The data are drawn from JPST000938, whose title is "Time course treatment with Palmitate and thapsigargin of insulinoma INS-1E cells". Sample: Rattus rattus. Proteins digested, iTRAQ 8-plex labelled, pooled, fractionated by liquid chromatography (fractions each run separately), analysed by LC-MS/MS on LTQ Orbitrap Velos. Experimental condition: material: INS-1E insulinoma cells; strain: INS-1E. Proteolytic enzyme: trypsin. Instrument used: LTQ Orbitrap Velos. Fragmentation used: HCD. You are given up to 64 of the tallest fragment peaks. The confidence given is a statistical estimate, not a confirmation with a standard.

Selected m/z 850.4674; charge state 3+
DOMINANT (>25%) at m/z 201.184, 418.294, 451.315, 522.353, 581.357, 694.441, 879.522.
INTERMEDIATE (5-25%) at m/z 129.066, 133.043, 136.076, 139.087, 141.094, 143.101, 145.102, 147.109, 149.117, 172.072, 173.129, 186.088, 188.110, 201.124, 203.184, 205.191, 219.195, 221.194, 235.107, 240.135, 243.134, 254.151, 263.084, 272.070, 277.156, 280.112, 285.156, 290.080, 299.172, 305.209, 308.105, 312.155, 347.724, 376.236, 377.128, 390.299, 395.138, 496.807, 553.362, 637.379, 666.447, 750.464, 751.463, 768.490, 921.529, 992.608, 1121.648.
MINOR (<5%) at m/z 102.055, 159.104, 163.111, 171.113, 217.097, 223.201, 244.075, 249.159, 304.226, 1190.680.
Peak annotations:
y1 451.315
y2 522.353
y3 637.379
y4 750.464
y6 921.529
b1 418.294
b2 581.357
b3 694.441
b4 751.463
b5 879.522
b6 992.608
b7 1121.648
a1 390.299
a2 553.362
a3 666.447
LG internal 171.113
GN internal 172.072
SL-CO internal 173.129
GQ internal 186.088
SL internal 201.124
FS-H2O internal 217.097
FS internal 235.107
LE internal 243.134
YL-CO internal 249.159
EC[Carbamidomethyl]-H2O internal 272.070
YL internal 277.156
C[Carbamidomethyl]F-CO internal 280.112
LGN internal 285.156
EC[Carbamidomethyl] internal 290.080
LGQ internal 299.172
C[Carbamidomethyl]F internal 308.105
C[Carbamidomethyl]FS-H2O internal 377.128
C[Carbamidomethyl]FS internal 395.138
imm E 102.055
imm C(cam) 133.043
imm Y 136.076
intact tag 305.209
Leading candidate: [iTRAQ8plex]-IYLGQLEC[Carbamidomethyl]FSLGNLDAK[iTRAQ8plex] 0.99
Modified residues: an iTRAQ 8-plex tag on the N-terminus, carbamidomethylation on C8 and an iTRAQ 8-plex tag on K17 | Precursor mass error: -0.7 ppm | Explained intensity: 73% | Bond coverage: 12 of 16 | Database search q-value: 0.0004 | Protein: GDP-mannose 4,6 dehydratase (Gmds, F7FFK9) | Observed mass: 2548.380 Da | Residues whose order the peaks leave open: C8-L11, G12-N13